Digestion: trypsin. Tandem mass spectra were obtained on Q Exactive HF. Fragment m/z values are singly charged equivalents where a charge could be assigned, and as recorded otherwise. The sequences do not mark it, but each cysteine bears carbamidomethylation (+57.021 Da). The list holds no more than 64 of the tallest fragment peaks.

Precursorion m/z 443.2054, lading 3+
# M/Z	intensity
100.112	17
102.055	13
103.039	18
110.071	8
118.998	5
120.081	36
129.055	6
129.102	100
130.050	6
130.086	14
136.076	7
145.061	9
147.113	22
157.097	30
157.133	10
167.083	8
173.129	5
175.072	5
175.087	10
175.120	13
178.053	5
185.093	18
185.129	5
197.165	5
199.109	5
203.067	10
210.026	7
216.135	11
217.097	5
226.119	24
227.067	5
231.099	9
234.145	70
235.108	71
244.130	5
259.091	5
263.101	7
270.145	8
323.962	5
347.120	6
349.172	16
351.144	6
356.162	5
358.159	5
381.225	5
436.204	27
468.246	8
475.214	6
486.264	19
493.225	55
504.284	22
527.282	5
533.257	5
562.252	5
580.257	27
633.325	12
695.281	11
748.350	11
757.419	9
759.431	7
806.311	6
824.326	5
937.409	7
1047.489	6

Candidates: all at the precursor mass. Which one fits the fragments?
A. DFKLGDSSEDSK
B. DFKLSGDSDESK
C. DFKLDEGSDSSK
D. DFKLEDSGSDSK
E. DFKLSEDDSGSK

D, that is, DFKLEDSGSDSK. Matched b and y ion counts: 9 for A, 7 for B, 10 for C, 15 for D and 8 for E.

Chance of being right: 99%
Peaks accounted for:
m/z 147.11: y1
m/z 234.15: y2
m/z 349.17: y3
m/z 175.09: y3²⁺
m/z 436.20: y4
m/z 493.23: y5
m/z 580.26: y6
m/z 695.28: y7
m/z 824.33: y8
m/z 937.41: y9
m/z 533.26: y10²⁺
m/z 263.10: b2
m/z 504.28: b4
m/z 633.33: b5
m/z 748.35: b6
m/z 129.10: y1-H2O
m/z 130.09: y1-NH3
m/z 216.14: y2-H2O
m/z 475.21: y5-H2O
m/z 562.25: y6-H2O
m/z 806.31: y8-H2O
m/z 1047.49: y10-H2O
m/z 244.13: b4-NH3²⁺
m/z 235.11: a2
m/z 145.06: internal SG
m/z 175.07: internal DS-CO
m/z 203.07: internal DS
m/z 347.12: internal DSGS
m/z 358.16: internal LED
m/z 102.06: imm(E)
m/z 120.08: imm(F)